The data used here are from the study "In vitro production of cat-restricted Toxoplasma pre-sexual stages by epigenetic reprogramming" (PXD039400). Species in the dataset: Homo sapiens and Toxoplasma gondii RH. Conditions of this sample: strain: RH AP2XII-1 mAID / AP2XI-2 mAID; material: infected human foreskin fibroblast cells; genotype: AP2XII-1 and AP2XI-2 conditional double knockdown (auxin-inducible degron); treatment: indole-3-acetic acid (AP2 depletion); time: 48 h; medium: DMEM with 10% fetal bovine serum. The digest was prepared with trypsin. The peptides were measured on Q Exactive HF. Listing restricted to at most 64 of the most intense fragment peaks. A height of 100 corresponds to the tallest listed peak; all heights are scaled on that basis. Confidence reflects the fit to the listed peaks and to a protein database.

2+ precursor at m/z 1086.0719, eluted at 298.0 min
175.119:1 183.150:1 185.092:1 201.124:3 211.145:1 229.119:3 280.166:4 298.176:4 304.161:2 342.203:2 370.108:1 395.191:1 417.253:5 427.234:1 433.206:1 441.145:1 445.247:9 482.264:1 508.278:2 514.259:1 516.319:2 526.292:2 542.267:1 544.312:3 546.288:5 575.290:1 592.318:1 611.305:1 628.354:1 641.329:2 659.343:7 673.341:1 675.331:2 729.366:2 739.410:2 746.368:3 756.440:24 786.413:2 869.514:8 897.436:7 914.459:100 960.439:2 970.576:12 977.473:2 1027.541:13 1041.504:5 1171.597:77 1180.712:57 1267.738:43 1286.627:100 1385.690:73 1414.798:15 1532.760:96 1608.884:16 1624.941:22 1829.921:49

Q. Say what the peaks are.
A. 175.119 y1; 183.150 int(LP-CO); 185.092 int(PS); 201.124 a2; 211.145 int(LP); 229.119 b2; 280.166 int(LPS-H2O); 298.176 int(LPS); 304.161 y2; 342.203 b3; 433.206 y3; 445.247 int(PSLF); 482.264 int(PAAEL); 508.278 b5-H2O; 526.292 b5; 544.312 int(PSLFV); 546.288 y4; 611.305 int(PAAELE); 659.343 int(PSLFVD); 675.331 y5; 746.368 y6; 897.436 y8-NH3; 914.459 y8; 1027.541 y9; 1171.597 y11; 1286.627 y12; 1385.690 y13; 1532.760 y14; 1829.921 y17

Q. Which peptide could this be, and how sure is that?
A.
1) DLLPSLFVDSGLPAAELEER: almost certain

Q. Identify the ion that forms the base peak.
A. The peak at m/z 1286.627 belongs to y12, i.e. the last 12 residues (DSGLPAAELEER), charge 1+.

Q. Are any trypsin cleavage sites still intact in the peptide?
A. None present.